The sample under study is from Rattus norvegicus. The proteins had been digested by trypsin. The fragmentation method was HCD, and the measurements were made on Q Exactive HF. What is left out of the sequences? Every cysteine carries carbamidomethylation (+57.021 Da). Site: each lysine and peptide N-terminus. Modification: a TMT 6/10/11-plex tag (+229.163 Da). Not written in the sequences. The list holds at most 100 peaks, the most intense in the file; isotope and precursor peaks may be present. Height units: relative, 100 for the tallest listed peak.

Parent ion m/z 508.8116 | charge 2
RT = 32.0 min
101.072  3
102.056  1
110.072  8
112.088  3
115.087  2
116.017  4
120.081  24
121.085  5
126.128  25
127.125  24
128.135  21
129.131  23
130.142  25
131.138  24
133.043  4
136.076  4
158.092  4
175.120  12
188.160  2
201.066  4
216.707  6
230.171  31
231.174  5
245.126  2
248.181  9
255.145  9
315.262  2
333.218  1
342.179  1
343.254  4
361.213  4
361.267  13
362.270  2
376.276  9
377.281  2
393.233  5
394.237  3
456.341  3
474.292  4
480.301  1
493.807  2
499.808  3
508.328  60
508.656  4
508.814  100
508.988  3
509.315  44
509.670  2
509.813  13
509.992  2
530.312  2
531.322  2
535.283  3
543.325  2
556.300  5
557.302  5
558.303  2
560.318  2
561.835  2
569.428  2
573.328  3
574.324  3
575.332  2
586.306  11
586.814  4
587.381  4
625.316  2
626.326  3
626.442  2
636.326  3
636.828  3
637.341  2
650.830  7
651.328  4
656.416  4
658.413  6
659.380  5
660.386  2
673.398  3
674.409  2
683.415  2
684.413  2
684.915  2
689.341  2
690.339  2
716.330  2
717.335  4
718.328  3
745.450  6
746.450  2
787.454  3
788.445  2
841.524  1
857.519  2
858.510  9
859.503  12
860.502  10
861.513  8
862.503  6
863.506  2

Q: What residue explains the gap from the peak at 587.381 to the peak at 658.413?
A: Measured gap 71.032 versus residue mass 71.037: a match to alanine (A).

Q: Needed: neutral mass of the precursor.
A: 1015.609 Da [(m/z − 1.00728) × 2].

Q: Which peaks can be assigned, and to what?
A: immonium R-NH3 (112.088) | reporter ion (126.128) | reporter ion (127.125) | reporter ion (128.135) | reporter ion (129.131) | reporter ion (130.142) | reporter ion (131.138) | y1-NH3 (158.092) | y1 (175.120) | cleaved tag (230.171) | cleaved tag iso1 (231.174) | y2-NH3 (255.145) | a1 (333.218) | y3-NH3 (342.179) | b1 (361.213) | b2 (474.292) | precursor-H2O++ (499.808) | precursor++ (508.814) | precursor++ iso1 (509.315) | precursor++ iso2 (509.813) | y5 (543.325) | b3 (587.381) | y6 (656.416) | b4 (658.413) | b5 (745.450) | b5 iso1 (746.450)

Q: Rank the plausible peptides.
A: {"MILASPR": "firm"}

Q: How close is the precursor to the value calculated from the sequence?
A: Taking 508.8098 as the calculated m/z, the error equals +3.5 ppm.

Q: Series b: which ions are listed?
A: b1, b2, b3, b4 and b5.

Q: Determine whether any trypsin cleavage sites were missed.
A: None.

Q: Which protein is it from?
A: CDK5 regulatory subunit-associated protein 3 (Cdk5rap3, Q9JLH7), residues 420 to 426.